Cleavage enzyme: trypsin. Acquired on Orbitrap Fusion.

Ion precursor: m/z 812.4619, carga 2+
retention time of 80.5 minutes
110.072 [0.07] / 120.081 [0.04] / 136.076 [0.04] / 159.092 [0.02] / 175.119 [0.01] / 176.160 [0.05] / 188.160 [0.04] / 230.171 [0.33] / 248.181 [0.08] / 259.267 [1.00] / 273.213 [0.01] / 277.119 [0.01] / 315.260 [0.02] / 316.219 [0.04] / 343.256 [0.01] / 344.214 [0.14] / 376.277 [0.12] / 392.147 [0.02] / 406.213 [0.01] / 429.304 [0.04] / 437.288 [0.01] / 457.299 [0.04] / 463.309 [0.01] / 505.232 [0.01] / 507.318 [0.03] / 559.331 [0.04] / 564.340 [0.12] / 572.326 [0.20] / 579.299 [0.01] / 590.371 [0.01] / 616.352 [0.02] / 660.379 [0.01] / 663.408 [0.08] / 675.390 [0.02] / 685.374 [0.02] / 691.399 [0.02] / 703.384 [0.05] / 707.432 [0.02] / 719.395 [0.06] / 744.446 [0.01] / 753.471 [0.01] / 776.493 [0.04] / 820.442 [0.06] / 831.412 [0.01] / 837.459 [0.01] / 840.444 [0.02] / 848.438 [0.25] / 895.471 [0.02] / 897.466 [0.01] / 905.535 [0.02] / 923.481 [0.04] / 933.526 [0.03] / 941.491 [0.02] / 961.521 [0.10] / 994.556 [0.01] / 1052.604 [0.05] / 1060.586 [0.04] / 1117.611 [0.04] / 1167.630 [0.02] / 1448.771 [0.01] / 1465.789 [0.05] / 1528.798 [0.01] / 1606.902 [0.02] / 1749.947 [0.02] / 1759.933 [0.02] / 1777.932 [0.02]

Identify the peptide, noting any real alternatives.
[+229.1629]-NIDFEIVGMK[+229.1629] (very high)

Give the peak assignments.
230.17 intact tag; 848.44 b5; 572.33 b3; 344.21 b1; 564.34 y3; 376.28 y1; 961.52 b6; 663.41 y4; 719.40 b4; 820.44 a5; 1052.60 y7; 776.49 y5; 429.30 a2; 457.30 b2; 1060.59 b7; 120.08 imm(F); 316.22 a1; 1117.61 b8; 507.32 y2; 933.53 a6; 1167.63 y8; 691.40 a4; 905.54 y6; 392.15 internal-DFE; 505.23 internal-IDFE; 831.41 b5-NH3

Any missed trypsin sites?
Missed sites: 0.

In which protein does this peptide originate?
Ribonuclease R (rnr, O32231), residues 702 to 711.

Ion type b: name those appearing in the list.
b1, b2, b3, b4, b5, b6, b7 and b8.

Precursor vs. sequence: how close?
Using the theoretical m/z of 812.4627, one obtains an error of -0.9 ppm.